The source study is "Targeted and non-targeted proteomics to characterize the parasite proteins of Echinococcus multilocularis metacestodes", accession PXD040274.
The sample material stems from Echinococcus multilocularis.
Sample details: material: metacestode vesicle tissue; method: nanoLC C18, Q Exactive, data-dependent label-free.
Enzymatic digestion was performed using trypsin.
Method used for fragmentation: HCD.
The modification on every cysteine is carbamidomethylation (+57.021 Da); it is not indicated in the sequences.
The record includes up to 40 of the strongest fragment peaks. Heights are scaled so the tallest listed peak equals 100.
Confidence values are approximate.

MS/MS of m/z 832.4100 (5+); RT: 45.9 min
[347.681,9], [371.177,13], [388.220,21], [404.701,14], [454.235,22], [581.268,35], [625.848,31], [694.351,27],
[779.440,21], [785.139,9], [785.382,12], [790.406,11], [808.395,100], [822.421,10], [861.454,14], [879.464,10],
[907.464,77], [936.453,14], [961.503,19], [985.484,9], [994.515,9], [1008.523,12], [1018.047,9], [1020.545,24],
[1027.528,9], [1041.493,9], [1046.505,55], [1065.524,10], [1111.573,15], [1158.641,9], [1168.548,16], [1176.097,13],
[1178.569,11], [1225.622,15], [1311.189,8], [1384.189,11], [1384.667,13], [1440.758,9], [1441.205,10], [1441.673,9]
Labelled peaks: b(7)++ at 347.681 | internal-IPC at 371.177 | b(8)++ at 404.701 | b(9)++ at 454.235 | b(6)+ at 581.268 | b(7)+ at 694.351 | y(7)+ at 790.406 | b(8)+ at 808.395 | y(8)+ at 861.454 | a(9)+ at 879.464 | b(9)+ at 907.464 | y(9)+ at 1008.523 | b(10)+ at 1020.545 | y(10)+ at 1168.548 | y(25)++ at 1384.667 | y(26)++ at 1441.205
ID: HALDSGLNVIPCIGELLSEREAGKTN[+0.9840]DVCFAQMEAIAK, 35%
Precursor neutral mass: 4157.014 Da